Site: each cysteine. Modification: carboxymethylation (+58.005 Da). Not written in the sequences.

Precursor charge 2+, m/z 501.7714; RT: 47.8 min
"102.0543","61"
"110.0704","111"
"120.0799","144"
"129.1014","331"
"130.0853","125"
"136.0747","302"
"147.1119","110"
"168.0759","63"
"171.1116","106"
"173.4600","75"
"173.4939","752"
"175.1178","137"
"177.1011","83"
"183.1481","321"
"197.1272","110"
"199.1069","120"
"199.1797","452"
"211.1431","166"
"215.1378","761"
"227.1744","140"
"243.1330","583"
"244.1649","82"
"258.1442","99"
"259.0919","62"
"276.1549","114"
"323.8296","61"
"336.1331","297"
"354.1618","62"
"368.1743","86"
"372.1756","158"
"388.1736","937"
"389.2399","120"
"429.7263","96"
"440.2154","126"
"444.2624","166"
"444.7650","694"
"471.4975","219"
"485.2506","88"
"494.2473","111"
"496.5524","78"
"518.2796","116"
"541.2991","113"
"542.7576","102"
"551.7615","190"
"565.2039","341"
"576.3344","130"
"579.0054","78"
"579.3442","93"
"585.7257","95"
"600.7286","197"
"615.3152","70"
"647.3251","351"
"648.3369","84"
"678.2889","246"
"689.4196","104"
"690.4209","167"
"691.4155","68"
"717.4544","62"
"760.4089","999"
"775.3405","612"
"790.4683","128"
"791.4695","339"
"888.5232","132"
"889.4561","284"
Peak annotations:
- 147.1119: y1 +K
- 276.1549: y2 +E
- 389.2399: y3 +I
- 518.2796: y4 +E
- 647.3251: y5 +E
- 760.4089: y6 +I
- 889.4561: y7 +E
- 243.1330: b2 +LE
- 129.1014: y1-H2O
- 130.0853: y1-NH3
- 258.1442: y2-H2O
- 215.1378: a2
- 372.1756: int EIE
- 102.0543: imm. E
Assignment: LEIEEIEK
Reliability: almost certain
Mods: none
Mass error: +0.2 ppm
Bond coverage: 7 of 7
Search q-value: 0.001
From protein: Titin (A0A480SN35)
Location: 4091-4098
Measured neutral mass: 1001.528 Da
Order not shown by the fragments: none

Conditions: Source species: Sus scrofa. Recorded for this sample: material: vocal fold; treatment: decellularized. Digestion was done with trypsin. Data were collected on Orbitrap Fusion.